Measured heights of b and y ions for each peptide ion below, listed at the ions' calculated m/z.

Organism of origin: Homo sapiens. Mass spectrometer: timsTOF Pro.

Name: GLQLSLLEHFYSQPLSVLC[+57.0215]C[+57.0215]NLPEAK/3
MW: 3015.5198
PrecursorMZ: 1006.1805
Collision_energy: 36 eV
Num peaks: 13
444.245 100 y4
557.329 53 y5
671.372 67 y6
750.881 96 y13++
758.893 82 b13++
807.420 80 b14++
831.403 7 y7
863.962 75 b15++
907.478 60 b16++
1013.554 49 b18++
1104.518 45 y9
1287.148 47 b22++
1435.714 25 b25++

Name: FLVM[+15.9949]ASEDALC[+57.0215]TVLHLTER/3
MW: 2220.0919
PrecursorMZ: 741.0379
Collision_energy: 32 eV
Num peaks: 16
261.160 59 b2
405.209 50 y3
507.264 100 b4
578.301 35 b5
655.352 44 y5
656.856 28 y11++
768.436 44 y6
778.891 89 y13++
822.406 11 y14++
857.925 64 y15++
867.505 21 y7
931.443 50 y16++
968.552 29 y8
980.439 31 b9
980.977 50 y17++
1037.519 21 y18++

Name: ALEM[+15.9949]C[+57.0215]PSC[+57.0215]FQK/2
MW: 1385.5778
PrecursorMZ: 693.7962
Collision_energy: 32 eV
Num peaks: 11
275.171 70 y2
422.240 30 y3
582.270 50 y4
621.237 43 b5
669.302 45 y5
766.355 50 y6
805.322 60 b7
926.386 100 y7
965.353 44 b8
1073.421 36 y8
1202.464 43 y9

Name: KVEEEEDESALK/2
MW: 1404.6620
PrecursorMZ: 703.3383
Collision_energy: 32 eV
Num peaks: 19
228.171 50 b2
260.197 34 y2
357.213 58 b3
418.266 100 y4
486.256 61 b4
547.309 84 y5
615.298 36 b5
662.336 28 y6
744.341 24 b6
791.378 49 y7
859.368 30 b7
920.421 68 y8
988.411 35 b8
1049.463 43 y9
1075.443 28 b9
1146.480 57 b10
1178.506 40 y10
1259.564 22 b11
1277.574 31 y11

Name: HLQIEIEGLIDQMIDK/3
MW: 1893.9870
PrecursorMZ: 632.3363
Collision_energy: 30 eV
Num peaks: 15
375.224 64 y3
492.293 70 b4
517.287 80 b9++
621.336 28 b5
634.323 57 y5
734.420 93 b6
749.350 100 y6
817.435 59 b14++
862.434 27 y7
863.462 67 b7
920.484 51 b8
975.518 40 y8
1032.539 82 y9
1033.568 55 b9
1146.652 15 b10

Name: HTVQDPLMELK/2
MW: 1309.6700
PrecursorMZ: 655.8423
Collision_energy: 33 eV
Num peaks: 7
466.241 88 b4
581.268 100 b5
730.417 62 y6
791.405 49 b7
922.445 49 b8
1051.488 94 b9
1072.571 22 y9

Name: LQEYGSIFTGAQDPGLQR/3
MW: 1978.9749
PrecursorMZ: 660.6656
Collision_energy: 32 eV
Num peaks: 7
371.193 100 b3
416.262 40 y3
791.393 38 b7
805.402 69 y15++
813.421 61 y7
869.923 70 y16++
941.480 87 y9

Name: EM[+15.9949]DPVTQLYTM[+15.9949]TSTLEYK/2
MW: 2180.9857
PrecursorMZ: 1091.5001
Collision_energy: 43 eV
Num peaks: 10
310.176 69 y2
439.219 70 y3
552.303 75 y4
653.350 93 y5
740.383 57 y6
817.340 66 b7
930.424 35 b8
1089.513 66 y9
1093.487 100 b9
1529.650 23 b13

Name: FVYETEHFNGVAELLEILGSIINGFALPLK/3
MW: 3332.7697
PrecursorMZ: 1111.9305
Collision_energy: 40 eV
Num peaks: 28
357.250 50 y3
470.334 100 y4
539.250 26 b4
541.371 20 y5
671.908 31 y13++
688.439 56 y6
728.450 50 y14++
745.461 20 y7
762.344 41 b13++
818.886 27 b14++
859.504 44 y8
875.428 52 b15++
939.949 79 b16++
972.588 31 y9
996.491 20 b17++
1053.033 54 b18++
1081.544 33 b19++
1085.672 7 y10
1167.510 35 b9
1172.704 63 y11
1181.602 31 b21++
1229.725 40 y12
1295.165 10 b23++
1323.600 10 b11
1323.676 37 b24++
1342.809 43 y13
1397.210 12 b25++
1489.271 37 b27++

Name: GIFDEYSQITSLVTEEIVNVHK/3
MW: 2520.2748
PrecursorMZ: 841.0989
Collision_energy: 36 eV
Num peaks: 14
318.181 9 b3
596.352 76 y5
684.380 84 y12++
725.314 80 b6
734.904 50 y13++
812.346 39 b7
838.478 49 y7
898.991 59 y16++
940.405 41 b8
967.521 55 y8
1045.044 100 y18++
1068.568 60 y9
1102.558 85 y19++
1176.092 84 y20++

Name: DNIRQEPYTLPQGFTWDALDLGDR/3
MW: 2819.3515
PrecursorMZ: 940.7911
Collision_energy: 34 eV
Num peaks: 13
347.167 72 y3
575.278 51 y5
688.362 35 y6
756.363 6 b6
759.400 27 y7
795.881 100 y14++
874.427 36 y8
1016.480 22 b8
1117.527 30 b9
1161.553 20 y10
1161.556 23 y20++
1230.611 25 b10
1237.603 22 b21++

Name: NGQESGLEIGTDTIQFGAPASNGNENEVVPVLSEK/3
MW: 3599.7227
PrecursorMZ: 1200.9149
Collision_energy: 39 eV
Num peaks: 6
476.271 83 y4
672.393 62 y6
815.353 68 b8
891.947 100 y17++
1029.510 46 y20++
1527.765 49 y14

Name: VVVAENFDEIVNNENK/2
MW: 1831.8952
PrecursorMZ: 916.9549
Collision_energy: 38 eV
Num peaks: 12
298.213 87 b3
369.250 100 b4
504.241 88 y4
612.335 58 b6
618.284 41 y5
717.353 58 y6
759.404 71 b7
830.437 59 y7
1003.473 78 b9
1074.506 48 y9
1221.575 57 y10
1335.618 75 y11

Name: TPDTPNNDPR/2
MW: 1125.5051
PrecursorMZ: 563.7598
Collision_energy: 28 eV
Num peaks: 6
272.172 100 y2
626.278 63 b6
712.337 49 y6
813.385 42 y7
855.348 67 b8
928.412 43 y8